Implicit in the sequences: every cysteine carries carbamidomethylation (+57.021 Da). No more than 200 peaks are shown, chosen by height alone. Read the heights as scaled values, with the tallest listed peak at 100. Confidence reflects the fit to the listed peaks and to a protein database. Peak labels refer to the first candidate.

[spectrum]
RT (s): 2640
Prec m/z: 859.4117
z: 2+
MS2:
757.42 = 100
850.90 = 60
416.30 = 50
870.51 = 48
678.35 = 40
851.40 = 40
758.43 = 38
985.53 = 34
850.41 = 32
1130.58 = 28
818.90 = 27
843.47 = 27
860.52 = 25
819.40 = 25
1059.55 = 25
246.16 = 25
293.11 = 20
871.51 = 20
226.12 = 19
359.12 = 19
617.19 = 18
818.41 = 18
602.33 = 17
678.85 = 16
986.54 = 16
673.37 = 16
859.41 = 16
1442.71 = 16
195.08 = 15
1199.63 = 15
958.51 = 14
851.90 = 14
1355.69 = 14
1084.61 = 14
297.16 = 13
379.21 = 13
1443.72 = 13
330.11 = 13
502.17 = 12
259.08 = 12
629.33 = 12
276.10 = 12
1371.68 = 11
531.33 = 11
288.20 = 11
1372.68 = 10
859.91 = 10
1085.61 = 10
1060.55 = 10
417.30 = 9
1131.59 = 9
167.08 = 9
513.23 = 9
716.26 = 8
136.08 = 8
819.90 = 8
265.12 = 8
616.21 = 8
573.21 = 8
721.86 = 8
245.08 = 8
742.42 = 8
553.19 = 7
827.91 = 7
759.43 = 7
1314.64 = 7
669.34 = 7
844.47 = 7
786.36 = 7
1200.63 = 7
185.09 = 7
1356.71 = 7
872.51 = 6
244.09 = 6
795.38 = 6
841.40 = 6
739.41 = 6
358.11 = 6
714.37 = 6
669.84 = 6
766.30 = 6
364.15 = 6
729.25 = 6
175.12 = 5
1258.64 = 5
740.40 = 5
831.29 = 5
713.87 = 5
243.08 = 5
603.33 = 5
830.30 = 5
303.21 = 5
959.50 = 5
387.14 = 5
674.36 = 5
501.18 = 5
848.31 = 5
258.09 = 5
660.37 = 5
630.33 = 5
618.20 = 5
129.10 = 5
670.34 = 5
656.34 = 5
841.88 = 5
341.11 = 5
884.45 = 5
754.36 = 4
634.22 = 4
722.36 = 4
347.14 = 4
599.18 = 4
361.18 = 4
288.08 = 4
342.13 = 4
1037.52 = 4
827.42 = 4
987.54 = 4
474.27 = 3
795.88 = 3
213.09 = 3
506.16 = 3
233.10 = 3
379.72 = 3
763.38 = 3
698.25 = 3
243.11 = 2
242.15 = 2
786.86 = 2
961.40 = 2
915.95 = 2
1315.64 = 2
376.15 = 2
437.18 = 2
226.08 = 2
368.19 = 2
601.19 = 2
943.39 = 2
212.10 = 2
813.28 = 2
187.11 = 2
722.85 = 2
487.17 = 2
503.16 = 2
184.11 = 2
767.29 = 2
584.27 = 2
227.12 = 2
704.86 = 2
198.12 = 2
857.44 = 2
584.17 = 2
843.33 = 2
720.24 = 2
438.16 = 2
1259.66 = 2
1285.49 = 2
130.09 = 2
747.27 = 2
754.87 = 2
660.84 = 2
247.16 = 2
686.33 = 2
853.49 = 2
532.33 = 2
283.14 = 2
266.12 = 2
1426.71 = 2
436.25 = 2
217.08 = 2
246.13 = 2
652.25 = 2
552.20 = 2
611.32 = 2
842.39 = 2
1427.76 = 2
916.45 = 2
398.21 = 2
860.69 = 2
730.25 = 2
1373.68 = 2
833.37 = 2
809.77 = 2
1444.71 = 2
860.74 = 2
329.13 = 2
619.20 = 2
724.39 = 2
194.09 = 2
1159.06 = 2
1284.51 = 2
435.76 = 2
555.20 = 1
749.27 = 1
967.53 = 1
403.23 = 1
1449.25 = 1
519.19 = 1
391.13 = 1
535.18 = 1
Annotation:
m/z 303.21: y2 +RK
m/z 416.30: y3 +L
m/z 531.33: y4 +D
m/z 660.37: y5 +E
m/z 757.42: y6 +P
m/z 870.51: y7 +L
m/z 435.76: y7 2+
m/z 985.53: y8 +D
m/z 1084.61: y9 +V
m/z 1199.63: y10 +D
m/z 1371.68: y12 +GD
m/z 1442.71: y13 +A
m/z 721.86: y13 2+
m/z 795.38: y14 2+ +M[+15.9949]
m/z 276.10: b2 +QM[+15.9949]
m/z 347.14: b3 +A
m/z 519.19: b5 +GD
m/z 634.22: b6 +D
m/z 848.31: b8 +VD
m/z 961.40: b9 +L
m/z 786.36: b14 2+
m/z 129.10: y1-H2O
m/z 130.09: y1-NH3
m/z 739.41: y6-H2O
m/z 740.40: y6-NH3
m/z 853.49: y7-NH3
m/z 967.53: y8-H2O
m/z 763.38: y14-CH4SO 2+
m/z 212.10: b2-CH4SO
m/z 258.09: b2-H2O
m/z 259.08: b2-NH3
m/z 283.14: b3-CH4SO
m/z 329.13: b3-H2O
m/z 330.11: b3-NH3
m/z 387.14: b4-NH3
m/z 501.18: b5-H2O
m/z 502.17: b5-NH3
m/z 616.21: b6-H2O
m/z 617.19: b6-NH3
m/z 716.26: b7-NH3
m/z 830.30: b8-H2O
m/z 831.29: b8-NH3
m/z 943.39: b9-H2O
m/z 1284.51: b12-H2O
m/z 1285.49: b12-NH3
m/z 850.41: precursor-H2O 2+
m/z 850.90: precursor-NH3 2+
m/z 859.41: precursor 2+
m/z 217.08: int(ED-CO)
m/z 244.09: int(AGD)
m/z 245.08: int(ED)
m/z 288.08: int(GDD)
m/z 342.13: int(PED)
m/z 359.12: int(AGDD)
m/z 391.13: int(M[+15.9949]AGD)
m/z 611.32: int(PEDLR)
m/z 417.30: y3 iso1
m/z 503.16: b5-NH3 iso1
m/z 532.33: y4 iso1
m/z 722.36: y13 2+ iso1
m/z 758.43: y6 iso1
m/z 759.43: y6 iso2
m/z 786.86: b14 2+ iso1
m/z 795.88: y14 2+ iso1
m/z 851.40: precursor-NH3 2+ iso1
m/z 851.90: precursor-NH3 2+ iso2
m/z 859.91: precursor 2+ iso1
m/z 871.51: y7 iso1
m/z 872.51: y7 iso2
m/z 986.54: y8 iso1
m/z 987.54: y8 iso2
m/z 1085.61: y9 iso1
m/z 1200.63: y10 iso1
m/z 1372.68: y12 iso1
m/z 1373.68: y12 iso2
m/z 1443.72: y13 iso1
Proposed peptides:
- QM[+15.9949]AGDDVDLPEDLRK: 0.99
Mods: oxidation on M2 | Chemical formula: C70H116N20O28S | Theoretical neutral mass: 1716.7989 Da | Error: +5.8 ppm | Intensity explained: 52% | Bonds covered: 13 of 14 | Protein: Complexin-4 (CPLX4, Q7Z7G2) | Location: 94-108 | Organism: Homo sapiens | Neutral mass: 1716.809 Da

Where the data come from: Taxon: Homo sapiens. Which fragmentation method? HCD.